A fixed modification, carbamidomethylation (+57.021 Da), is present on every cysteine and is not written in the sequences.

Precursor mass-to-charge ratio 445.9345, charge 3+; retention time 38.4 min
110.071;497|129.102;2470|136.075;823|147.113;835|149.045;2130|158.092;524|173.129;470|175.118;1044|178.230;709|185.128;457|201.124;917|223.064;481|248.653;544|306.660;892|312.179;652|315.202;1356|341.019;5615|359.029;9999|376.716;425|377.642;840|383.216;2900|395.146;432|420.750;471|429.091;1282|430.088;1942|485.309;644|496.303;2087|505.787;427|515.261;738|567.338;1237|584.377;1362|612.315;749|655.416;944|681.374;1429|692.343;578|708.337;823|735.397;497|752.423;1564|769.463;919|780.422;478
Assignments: 110.07 imm(H), 158.09 y1-NH3, 175.12 y1, 248.65 y4 2+, 312.18 y2, 376.72 y7 2+, 383.22 y3, 420.75 b9 2+, 485.31 b5, 496.30 y4, 567.34 y5, 584.38 b6, 655.42 b7, 681.37 y6, 735.40 y7-NH3, 752.42 y7, 769.46 b8
Possible peptides:
1. KVVTGVANALAHR, probability 99%
Calculated mass: 1334.7783 Da | Share of listed intensity explained: 33% | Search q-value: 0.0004 | Taxon: Bos taurus | Observed mass: 1334.782 Da | Order taken from the database: K1-G5

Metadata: The sample was taken from Mus musculus. Recorded for this sample: strain: MIN6; material: small extracellular vesicles from beta cells. Protease used: trypsin. Measured on Orbitrap Fusion Lumos (HCD).